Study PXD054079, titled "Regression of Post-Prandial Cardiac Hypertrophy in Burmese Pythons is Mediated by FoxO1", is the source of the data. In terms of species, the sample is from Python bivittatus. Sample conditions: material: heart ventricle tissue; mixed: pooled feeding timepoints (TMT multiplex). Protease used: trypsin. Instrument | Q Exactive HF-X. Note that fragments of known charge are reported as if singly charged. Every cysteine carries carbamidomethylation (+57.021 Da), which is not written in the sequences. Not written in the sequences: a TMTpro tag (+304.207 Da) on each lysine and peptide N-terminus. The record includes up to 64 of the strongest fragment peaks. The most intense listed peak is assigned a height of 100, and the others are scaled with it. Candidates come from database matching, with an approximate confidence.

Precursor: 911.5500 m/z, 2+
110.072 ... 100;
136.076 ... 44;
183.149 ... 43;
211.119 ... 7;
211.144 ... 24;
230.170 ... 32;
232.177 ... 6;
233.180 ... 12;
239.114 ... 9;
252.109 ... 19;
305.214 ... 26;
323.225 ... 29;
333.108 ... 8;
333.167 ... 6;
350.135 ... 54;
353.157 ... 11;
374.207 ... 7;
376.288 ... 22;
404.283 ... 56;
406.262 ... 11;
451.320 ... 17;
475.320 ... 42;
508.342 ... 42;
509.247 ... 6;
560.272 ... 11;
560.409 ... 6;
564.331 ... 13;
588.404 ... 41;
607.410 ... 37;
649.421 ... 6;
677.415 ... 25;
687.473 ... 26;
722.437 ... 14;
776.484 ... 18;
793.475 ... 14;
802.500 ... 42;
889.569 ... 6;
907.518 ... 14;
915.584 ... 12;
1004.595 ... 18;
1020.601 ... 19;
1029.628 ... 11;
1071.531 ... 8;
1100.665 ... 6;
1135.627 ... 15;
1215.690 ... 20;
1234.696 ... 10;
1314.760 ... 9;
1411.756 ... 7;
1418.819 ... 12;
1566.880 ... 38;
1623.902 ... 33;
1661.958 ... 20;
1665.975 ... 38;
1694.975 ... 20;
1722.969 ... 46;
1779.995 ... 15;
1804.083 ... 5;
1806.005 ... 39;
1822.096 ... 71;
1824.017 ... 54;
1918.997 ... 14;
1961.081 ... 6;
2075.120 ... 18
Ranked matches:
- VALVDLNADVGK 99%
Formula: C69[13C]14H142N16[15N]4O24; Calculated mass: 1821.0857 Da; Precursor error: -0.1 ppm; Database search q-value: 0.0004; Protein match: 15-hydroxyprostaglandin dehydrogenase [NAD(+)] (HPGD, A0A9F2QZZ5); Protein positions: 32-43; Order taken from the database: none
Fragment matches: 451.320 is y1, 508.342 is y2, 607.410 is y3, 722.437 is y4, 793.475 is y5, 907.518 is y6, 1020.601 is y7, 1135.627 is y8, 1234.696 is y9, 1418.819 is y11, 404.283 is b1, 475.320 is b2, 588.404 is b3, 687.473 is b4, 802.500 is b5, 915.584 is b6, 1029.628 is b7, 1100.665 is b8, 1215.690 is b9, 1314.760 is b10, 376.288 is a1, 560.409 is a3, 1822.096 is precursor, 305.214 is tag ion